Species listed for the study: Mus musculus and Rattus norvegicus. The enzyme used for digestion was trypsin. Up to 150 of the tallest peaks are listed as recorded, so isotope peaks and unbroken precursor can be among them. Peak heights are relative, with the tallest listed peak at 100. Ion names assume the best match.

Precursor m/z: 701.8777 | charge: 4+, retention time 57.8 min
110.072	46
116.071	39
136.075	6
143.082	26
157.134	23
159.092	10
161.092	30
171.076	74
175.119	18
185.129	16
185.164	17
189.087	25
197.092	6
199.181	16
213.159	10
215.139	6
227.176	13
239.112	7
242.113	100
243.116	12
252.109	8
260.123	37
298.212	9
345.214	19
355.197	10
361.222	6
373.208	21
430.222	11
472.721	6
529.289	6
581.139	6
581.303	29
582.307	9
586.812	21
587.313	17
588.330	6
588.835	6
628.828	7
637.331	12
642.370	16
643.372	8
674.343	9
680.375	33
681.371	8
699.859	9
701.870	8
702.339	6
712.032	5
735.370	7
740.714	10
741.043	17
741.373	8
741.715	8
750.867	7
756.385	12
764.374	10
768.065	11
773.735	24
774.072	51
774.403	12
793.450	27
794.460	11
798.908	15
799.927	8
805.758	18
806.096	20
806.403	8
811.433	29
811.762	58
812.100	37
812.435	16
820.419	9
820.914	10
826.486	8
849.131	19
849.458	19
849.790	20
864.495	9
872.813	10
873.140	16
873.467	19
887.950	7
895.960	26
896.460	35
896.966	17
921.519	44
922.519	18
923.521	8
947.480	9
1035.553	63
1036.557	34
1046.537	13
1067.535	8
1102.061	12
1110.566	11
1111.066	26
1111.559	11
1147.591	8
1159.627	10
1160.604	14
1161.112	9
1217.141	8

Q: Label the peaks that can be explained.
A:
| m/z | ion |
|---|---|
| 175.119 | y1 +R |
| 361.222 | y3 +SV |
| 581.303 | y5 +GY |
| 680.375 | y6 +V |
| 793.450 | y7 +L |
| 864.495 | y8 +A |
| 921.519 | y9 +G |
| 1035.553 | y10 +N |
| 586.812 | y11^2+ +H |
| 637.331 | y12^2+ +T |
| 798.908 | y15^2+ +PPE |
| 895.960 | y17^2+ +PP |
| 1110.566 | y20^2+ +SWR |
| 740.714 | y20^3+ |
| 773.735 | y21^3+ +V |
| 811.433 | y22^3+ +L |
| 849.131 | y23^3+ +I |
| 872.813 | y24^3+ +A |
| 189.087 | b2 +ST |
| 260.123 | b3 +A |
| 373.208 | b4 +I |
| 628.828 | y12-NH3^2+ |
| 1102.061 | y20-NH3^2+ |
| 171.076 | b2-H2O |
| 242.113 | b3-H2O |
| 355.197 | b4-H2O |
| 161.092 | a2 |
| 345.214 | a4 |
| 157.134 | int. AI-CO |
| 185.129 | int. AI |
| 185.164 | int. LV-CO |
| 199.181 | int. IL-CO |
| 213.159 | int. LV |
| 227.176 | int. IL |
| 239.112 | int. TH |
| 252.109 | int. HN |
| 298.212 | int. AIL |
| 430.222 | int. SWR |
| 529.289 | int. VSWR |
| 110.072 | immonium H |
| 136.075 | immonium Y |
| 159.092 | immonium W |
| 243.116 | b3-H2O isotope |
| 582.307 | y5 isotope |
| 587.313 | y11^2+ isotope |
| 741.043 | y20^3+ isotope |
| 741.373 | y20^3+ 2nd isotope |
| 774.072 | y21^3+ isotope |
| 774.403 | y21^3+ 2nd isotope |
| 794.460 | y7 isotope |
| 811.762 | y22^3+ isotope |
| 812.100 | y22^3+ 2nd isotope |
| 812.435 | y22^3+ 3rd isotope |
| 849.458 | y23^3+ isotope |
| 849.790 | y23^3+ 2nd isotope |
| 873.140 | y24^3+ isotope |
| 873.467 | y24^3+ 2nd isotope |
| 896.460 | y17^2+ isotope |
| 896.966 | y17^2+ 2nd isotope |
| 922.519 | y9 isotope |
| 923.521 | y9 2nd isotope |
| 1036.557 | y10 isotope |
| 1111.066 | y20^2+ isotope |
| 1111.559 | y20^2+ 2nd isotope |

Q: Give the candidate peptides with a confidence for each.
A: STAILVSWRPPPPETHNGALVGYSVR [very strong]

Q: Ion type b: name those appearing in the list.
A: b2, b3 and b4.